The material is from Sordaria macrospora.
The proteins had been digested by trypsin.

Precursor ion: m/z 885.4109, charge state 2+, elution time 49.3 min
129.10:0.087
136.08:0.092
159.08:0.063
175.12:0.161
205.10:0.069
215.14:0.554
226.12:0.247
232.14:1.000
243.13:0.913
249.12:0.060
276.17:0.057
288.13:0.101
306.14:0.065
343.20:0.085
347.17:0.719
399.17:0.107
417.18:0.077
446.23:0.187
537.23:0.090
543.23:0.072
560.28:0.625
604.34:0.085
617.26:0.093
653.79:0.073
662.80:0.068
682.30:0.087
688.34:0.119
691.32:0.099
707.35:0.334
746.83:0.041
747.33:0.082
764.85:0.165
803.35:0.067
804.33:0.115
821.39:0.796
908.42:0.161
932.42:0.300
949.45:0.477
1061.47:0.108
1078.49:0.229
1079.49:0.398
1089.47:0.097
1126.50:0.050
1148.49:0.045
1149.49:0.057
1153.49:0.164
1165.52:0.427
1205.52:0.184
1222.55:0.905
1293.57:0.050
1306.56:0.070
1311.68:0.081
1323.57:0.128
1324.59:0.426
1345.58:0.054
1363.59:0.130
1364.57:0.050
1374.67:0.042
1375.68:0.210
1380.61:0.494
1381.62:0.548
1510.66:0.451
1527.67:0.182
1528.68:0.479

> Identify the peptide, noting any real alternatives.
  IEFGTGSEQNFNVDGR (secure, 99%)

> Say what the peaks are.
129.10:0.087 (n/a)
136.08:0.092 (n/a)
159.08:0.063 (GT internal)
175.12:0.161 (y1)
205.10:0.069 (FG internal)
215.14:0.554 (a2)
226.12:0.247 (n/a)
232.14:1.000 (y2)
243.13:0.913 (b2)
249.12:0.060 (n/a)
276.17:0.057 (n/a)
288.13:0.101 (FGT-H2O internal)
306.14:0.065 (FGT internal)
343.20:0.085 (n/a)
347.17:0.719 (y3)
399.17:0.107 (n/a)
417.18:0.077 (n/a)
446.23:0.187 (y4)
537.23:0.090 (n/a)
543.23:0.072 (n/a)
560.28:0.625 (y5)
604.34:0.085 (n/a)
617.26:0.093 (n/a)
653.79:0.073 (y12-NH3^2)
662.80:0.068 (n/a)
682.30:0.087 (y13-NH3^2)
688.34:0.119 (n/a)
691.32:0.099 (n/a)
707.35:0.334 (y6)
746.83:0.041 (n/a)
747.33:0.082 (n/a)
764.85:0.165 (n/a)
803.35:0.067 (b8-H2O)
804.33:0.115 (n/a)
821.39:0.796 (y7)
908.42:0.161 (n/a)
932.42:0.300 (n/a)
949.45:0.477 (y8)
1061.47:0.108 (y9-NH3)
1078.49:0.229 (y9)
1079.49:0.398 (n/a)
1089.47:0.097 (n/a)
1126.50:0.050 (n/a)
1148.49:0.045 (y10-NH3)
1149.49:0.057 (y10-NH3 isotope)
1153.49:0.164 (n/a)
1165.52:0.427 (y10)
1205.52:0.184 (y11-NH3)
1222.55:0.905 (y11)
1293.57:0.050 (n/a)
1306.56:0.070 (b12-H2O)
1311.68:0.081 (n/a)
1323.57:0.128 (y12)
1324.59:0.426 (b12)
1345.58:0.054 (n/a)
1363.59:0.130 (y13-NH3)
1364.57:0.050 (n/a)
1374.67:0.042 (n/a)
1375.68:0.210 (n/a)
1380.61:0.494 (y13)
1381.62:0.548 (y13 isotope)
1510.66:0.451 (y14-NH3)
1527.67:0.182 (y14)
1528.68:0.479 (n/a)

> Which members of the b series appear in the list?
b2 and b12.

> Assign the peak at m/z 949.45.
The signal at m/z 949.45 corresponds to y8, namely the last 8 residues (QNFNVDGR), charge 1+.

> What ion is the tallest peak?
For m/z 232.14, the assignment is y2: the last 2 residues (GR), charge 1+.

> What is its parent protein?
Uncharacterized protein (SMACR_05354, A0A8S8ZXX8), residues 182 to 197.